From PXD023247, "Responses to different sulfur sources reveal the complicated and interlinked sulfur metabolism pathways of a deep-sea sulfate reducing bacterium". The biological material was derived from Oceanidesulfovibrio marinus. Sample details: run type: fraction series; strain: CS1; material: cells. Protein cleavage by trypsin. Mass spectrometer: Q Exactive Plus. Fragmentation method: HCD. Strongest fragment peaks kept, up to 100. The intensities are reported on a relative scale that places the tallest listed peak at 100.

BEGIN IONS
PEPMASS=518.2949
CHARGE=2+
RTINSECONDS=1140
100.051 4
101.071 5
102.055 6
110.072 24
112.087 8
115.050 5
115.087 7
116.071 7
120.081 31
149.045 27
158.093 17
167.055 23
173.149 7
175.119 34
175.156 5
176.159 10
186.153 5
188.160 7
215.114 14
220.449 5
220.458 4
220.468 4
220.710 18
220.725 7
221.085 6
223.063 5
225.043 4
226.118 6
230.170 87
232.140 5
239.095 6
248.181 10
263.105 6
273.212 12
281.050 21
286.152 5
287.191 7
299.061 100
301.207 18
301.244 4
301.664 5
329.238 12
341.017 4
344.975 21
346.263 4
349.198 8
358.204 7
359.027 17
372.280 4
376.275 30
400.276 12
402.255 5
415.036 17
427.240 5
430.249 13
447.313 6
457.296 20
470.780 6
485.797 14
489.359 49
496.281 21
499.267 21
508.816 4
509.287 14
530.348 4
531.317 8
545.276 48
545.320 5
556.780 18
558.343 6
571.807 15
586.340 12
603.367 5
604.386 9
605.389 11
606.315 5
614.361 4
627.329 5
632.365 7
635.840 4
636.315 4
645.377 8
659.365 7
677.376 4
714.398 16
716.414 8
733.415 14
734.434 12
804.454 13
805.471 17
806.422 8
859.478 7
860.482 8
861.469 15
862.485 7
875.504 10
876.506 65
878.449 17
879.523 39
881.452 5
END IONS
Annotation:
175.119  y(1)
232.140  y(2)
636.315  y(6)
287.191  b(1)
400.276  b(2)
531.317  b(3)
632.365  b(4)
733.415  b(5)
804.454  b(6)
861.469  b(7)
158.093  y(1)-NH3
215.114  y(2)-NH3
286.152  y(3)-NH3
614.361  b(4)-H2O
372.280  a(2)
509.287  precursor-H2O++
112.087  imm. R-NH3
230.170  whole tag
Likeliest peptide: (+229.16)-GLMTTAGR
Certainty: fairly confident
Calculated monoisotopic mass: 1034.5746 Da; Precursor mass error: +0.7 ppm; Share of listed intensity explained: 20%; From protein: Chemotaxis protein (DQK91_13875, A0A6P1ZE19); Precursor neutral mass: 1034.575 Da